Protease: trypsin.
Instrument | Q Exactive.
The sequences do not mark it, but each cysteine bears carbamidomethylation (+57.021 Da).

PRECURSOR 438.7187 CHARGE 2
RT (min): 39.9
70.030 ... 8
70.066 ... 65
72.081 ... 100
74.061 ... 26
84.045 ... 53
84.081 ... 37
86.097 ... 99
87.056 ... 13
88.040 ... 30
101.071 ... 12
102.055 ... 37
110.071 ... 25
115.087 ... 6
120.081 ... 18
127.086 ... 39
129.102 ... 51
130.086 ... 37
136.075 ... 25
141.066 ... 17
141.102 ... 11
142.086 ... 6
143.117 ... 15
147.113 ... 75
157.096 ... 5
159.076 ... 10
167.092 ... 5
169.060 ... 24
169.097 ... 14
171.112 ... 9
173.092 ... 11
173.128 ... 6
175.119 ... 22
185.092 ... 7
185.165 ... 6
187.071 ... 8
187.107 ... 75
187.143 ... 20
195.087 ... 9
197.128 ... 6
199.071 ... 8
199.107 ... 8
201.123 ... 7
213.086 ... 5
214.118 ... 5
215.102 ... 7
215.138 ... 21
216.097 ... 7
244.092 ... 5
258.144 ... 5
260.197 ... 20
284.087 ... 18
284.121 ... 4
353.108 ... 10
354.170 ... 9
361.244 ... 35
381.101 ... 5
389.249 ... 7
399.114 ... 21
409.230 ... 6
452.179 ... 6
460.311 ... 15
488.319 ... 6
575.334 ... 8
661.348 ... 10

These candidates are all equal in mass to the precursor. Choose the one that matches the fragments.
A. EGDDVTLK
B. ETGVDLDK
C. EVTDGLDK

Pick A, EGDDVTLK. Ion types: b and y; matched: 6 for A, 1 for B and 1 for C.

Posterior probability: 0.99
Annotated peaks: 72.081 immonium V, 86.097 immonium L/I, 147.113 y1, 84.045 immonium E-H2O, 129.102 y1-H2O, 102.055 a1, 130.086 y1-NH3, 84.081 immonium K-NH3, 361.244 y3, 88.040 immonium D, 74.061 immonium T, 169.060 b2-H2O, 399.114 b4-H2O, 260.197 y2, 284.087 b3-H2O, 460.311 y4, 159.076 a2, 187.071 b2, 575.334 y5